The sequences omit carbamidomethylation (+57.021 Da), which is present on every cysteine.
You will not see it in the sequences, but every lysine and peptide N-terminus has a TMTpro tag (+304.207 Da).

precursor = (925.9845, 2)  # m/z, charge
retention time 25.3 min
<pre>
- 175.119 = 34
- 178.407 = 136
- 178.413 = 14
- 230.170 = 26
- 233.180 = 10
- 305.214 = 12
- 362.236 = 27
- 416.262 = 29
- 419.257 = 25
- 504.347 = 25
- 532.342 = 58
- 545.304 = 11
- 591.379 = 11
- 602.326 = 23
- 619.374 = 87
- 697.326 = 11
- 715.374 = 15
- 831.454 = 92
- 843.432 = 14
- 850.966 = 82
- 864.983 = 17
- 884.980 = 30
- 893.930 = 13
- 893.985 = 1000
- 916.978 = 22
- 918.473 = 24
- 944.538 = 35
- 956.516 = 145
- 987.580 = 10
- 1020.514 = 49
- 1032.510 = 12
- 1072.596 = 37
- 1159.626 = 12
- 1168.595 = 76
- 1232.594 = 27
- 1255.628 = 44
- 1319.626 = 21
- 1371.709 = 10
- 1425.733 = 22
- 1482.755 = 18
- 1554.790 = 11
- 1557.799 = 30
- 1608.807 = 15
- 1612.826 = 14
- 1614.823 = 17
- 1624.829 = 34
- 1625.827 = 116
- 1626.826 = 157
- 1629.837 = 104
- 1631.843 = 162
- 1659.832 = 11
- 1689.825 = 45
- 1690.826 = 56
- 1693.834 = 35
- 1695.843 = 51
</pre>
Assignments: 175.119 = y1 | 416.262 = y3 | 545.304 = y4 | 1020.514 = y8 | 1232.594 = y10 | 1319.626 = y11 | 362.236 = b1 | 419.257 = b2 | 532.342 = b3 | 619.374 = b4 | 831.454 = b6 | 944.538 = b7 | 1072.596 = b8 | 1159.626 = b9 | 715.374 = y6-CH4SO | 843.432 = y7-CH4SO | 956.516 = y8-CH4SO | 1168.595 = y10-CH4SO | 1255.628 = y11-CH4SO | 1425.733 = y13-CH4SO | 1371.709 = b11-CH4SO | 1659.832 = b13-NH3 | 504.347 = a3 | 591.379 = a4 | 893.985 = precursor-CH4SO²⁺ | 916.978 = precursor-H2O²⁺ | 305.214 = tag ion
Potential peptides:
1. GGLSPDLQSM[+15.9949]EQIR (prob. 99%)
Mass error: +0.9 ppm | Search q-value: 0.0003 | Precursor neutral mass: 1849.954 Da | Stretches of unproven order: P5-D6, Q12-I13

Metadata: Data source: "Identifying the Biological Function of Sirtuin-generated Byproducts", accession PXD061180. The sample was prepared from Homo sapiens. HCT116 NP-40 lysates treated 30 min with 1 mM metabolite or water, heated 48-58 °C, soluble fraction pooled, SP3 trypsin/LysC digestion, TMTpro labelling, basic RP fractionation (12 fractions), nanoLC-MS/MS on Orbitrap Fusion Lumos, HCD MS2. Sample details: strain: HCT116; material: cell lysate; extract: soluble fraction after 48-58 °C heat gradient; multiplexed treatments: water control, O-acetyl-ADP-ribose, ADP-ribose, nicotinamide, NAD, AMP (1 mM each). Proteolytic enzyme: trypsin. Measured on Orbitrap Fusion Lumos (HCD).